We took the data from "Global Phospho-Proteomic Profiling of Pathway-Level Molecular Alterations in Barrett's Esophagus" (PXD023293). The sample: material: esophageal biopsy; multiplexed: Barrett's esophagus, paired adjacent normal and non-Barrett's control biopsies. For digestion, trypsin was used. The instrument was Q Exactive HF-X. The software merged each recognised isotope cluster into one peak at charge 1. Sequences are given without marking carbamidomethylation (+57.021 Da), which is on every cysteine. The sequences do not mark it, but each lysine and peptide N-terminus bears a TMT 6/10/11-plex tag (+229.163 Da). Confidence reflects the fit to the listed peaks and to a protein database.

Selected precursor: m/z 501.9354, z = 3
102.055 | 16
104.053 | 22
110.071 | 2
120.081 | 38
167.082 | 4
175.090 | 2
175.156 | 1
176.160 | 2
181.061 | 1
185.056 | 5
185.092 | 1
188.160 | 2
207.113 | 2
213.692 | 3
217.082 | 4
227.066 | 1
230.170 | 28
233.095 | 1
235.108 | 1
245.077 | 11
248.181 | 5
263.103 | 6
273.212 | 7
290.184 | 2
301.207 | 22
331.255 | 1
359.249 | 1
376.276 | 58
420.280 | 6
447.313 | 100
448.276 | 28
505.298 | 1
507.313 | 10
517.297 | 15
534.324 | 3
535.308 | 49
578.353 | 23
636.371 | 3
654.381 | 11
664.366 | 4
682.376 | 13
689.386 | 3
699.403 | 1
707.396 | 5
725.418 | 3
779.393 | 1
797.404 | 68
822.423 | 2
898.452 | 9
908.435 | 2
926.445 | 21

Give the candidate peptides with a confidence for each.
AFSFDEMAK
Confidence: secure

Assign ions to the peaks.
102.055 = Imm-E | 104.053 = Imm-M | 120.081 = Imm-F | 207.113 = internal FS-CO | 217.082 = internal DE-CO | 227.066 = internal DE-H2O | 230.170 = whole tag | 235.108 = internal FS | 245.077 = internal DE | 263.103 = internal FD | 273.212 = a_1 | 301.207 = b_1 | 359.249 = y_1-NH3 | 376.276 = y_1 | 420.280 = a_2 | 447.313 = y_2 | 448.276 = b_2 | 507.313 = a_3 | 517.297 = b_3-H2O | 535.308 = b_3 | 578.353 = y_3 | 654.381 = a_4 | 664.366 = b_4-H2O | 682.376 = b_4 | 689.386 = y_4-H2O | 707.396 = y_4 | 779.393 = b_5-H2O | 797.404 = b_5 | 822.423 = y_5 | 898.452 = a_6 | 908.435 = b_6-H2O | 926.445 = b_6

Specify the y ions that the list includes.
y1, y2, y3, y4 and y5.

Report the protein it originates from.
Gastric triacylglycerol lipase (LIPF, P07098), residues 139 to 147; the same sequence is also encoded elsewhere (other genes: 2).